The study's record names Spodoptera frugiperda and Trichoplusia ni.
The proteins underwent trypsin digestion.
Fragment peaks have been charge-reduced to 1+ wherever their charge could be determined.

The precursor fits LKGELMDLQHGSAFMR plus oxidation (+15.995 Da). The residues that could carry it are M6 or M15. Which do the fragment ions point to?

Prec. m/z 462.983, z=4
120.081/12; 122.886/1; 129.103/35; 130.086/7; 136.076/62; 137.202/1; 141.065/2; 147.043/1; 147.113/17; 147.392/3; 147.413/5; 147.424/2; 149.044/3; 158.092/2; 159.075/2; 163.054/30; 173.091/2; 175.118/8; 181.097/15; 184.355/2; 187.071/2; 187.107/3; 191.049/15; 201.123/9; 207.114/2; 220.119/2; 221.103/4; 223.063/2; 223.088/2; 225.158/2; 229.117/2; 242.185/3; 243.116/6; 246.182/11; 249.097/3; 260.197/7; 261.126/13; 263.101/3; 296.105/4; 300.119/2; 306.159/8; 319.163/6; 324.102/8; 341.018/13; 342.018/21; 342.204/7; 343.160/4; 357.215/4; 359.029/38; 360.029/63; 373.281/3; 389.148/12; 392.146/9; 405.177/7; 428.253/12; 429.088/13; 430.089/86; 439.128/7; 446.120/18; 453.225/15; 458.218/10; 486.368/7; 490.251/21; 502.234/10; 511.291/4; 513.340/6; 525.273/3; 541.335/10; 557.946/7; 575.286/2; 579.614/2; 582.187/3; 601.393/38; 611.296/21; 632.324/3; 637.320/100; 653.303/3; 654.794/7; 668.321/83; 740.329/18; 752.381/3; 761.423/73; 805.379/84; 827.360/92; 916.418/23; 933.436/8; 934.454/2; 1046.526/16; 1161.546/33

Modification at M6 explains y6 at 668.321, y7 at 805.379 and y10 at 1161.546; modification at M15 does not. The modified site is M6, giving LKGELM(ox)DLQHGSAFMR.

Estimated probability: 99%
Explained peaks: Imm-F at 120.081; y1-NH3 at 158.092; y1 at 175.118; b2-NH3 at 225.158; b2 at 242.185; y2 at 306.159; b4 at 428.253; y3 at 453.225; y8-H2O 2+ at 458.218; a5 at 513.340; b5 at 541.335; y5 at 611.296; y11 2+ at 654.794; y6 at 668.321; y7 at 805.379; y8-NH3 at 916.418; y8 at 933.436; y9 at 1046.526; y10 at 1161.546